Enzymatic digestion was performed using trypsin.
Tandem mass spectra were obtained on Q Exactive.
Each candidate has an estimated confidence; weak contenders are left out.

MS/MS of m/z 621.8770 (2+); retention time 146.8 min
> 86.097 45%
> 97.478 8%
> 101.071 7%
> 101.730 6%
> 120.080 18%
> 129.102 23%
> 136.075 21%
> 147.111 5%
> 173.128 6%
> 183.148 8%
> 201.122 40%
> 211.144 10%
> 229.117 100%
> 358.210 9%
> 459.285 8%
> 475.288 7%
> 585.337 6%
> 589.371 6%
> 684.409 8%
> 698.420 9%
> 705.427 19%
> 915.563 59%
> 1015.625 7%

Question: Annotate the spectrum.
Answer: 147.11 y1; 705.43 y6; 915.56 y8; 229.12 b2; 129.10 y1-18; 201.12 a2; 183.15 PL-28 internal; 211.14 PL internal; 358.21 PLF internal; 585.34 PLFVQ internal; 698.42 PLFVQL internal; 86.10 imm. L/I; 101.07 imm. Q; 120.08 imm. F

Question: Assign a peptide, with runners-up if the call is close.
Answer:
1) VEVPLFVQLAK	0.99

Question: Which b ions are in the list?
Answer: b2.

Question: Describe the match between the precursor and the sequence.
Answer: The calculated value is m/z 621.8765, and the resulting error is +0.9 ppm.

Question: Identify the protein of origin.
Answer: Serine/threonine-protein phosphatase 2A 56 kDa regulatory subunit delta isoform (RTS1, P38903), residues 572 to 582.

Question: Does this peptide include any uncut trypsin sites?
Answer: Zero.